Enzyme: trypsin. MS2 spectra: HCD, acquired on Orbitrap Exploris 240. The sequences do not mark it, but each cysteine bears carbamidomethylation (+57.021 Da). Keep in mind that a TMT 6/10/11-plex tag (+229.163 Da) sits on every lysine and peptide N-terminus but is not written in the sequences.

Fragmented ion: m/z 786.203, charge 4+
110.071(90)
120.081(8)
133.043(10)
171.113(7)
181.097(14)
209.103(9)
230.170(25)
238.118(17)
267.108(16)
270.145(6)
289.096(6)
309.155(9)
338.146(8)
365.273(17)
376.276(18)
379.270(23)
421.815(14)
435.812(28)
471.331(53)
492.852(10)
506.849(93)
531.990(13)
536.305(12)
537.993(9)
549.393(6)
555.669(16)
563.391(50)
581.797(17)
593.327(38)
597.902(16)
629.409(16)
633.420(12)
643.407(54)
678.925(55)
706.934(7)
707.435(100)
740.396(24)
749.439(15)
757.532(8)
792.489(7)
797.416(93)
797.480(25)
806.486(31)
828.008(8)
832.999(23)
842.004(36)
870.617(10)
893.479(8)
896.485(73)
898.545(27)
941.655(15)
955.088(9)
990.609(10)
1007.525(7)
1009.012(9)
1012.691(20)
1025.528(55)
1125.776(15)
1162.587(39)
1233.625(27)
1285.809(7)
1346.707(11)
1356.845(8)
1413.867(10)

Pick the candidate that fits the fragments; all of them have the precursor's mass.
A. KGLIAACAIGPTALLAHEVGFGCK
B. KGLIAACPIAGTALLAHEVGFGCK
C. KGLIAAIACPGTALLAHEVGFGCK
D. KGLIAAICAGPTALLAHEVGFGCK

Candidate D. Looking at matched b and y ions, we get 30 for A, 25 for B, 31 for C and 35 for D.

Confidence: confident, 99%
Identified fragments: b10^2 at 707.435, b6^2 at 506.849, y5 at 797.416, imm H at 110.071, y6 at 896.485, b9^2 at 678.925, y7 at 1025.528, b8^2 at 643.407, b5^2 at 471.331, b7^2 at 563.391, y8 at 1162.587, y3 at 593.327, b13^2 at 842.004, b12^2 at 806.486, b4^2 at 435.812, y9 at 1233.625, b14^2 at 898.545, b12-18^2 at 797.480, cleaved tag at 230.170, y4 at 740.396, b13-18^2 at 832.999, b3^2 at 379.270, b6 at 1012.691, y1 at 376.276, y8^2 at 581.797, internal HE at 267.108, b7 at 1125.776, b18^3 at 749.439, b5 at 941.655, y2 at 536.305, y10 at 1346.707, imm C(cam) at 133.043, b4 at 870.617, b10 at 1413.867, b16^2 at 990.609, b15^2 at 955.088, internal AH at 209.103, y17^2 at 1009.012, internal AHE at 338.146, y15^2 at 893.479, b9 at 1356.845, b3 at 757.532, imm F at 120.081, internal GL at 171.113, y7-18 at 1007.525, b8 at 1285.809, internal PTA at 270.145, internal CAG at 289.096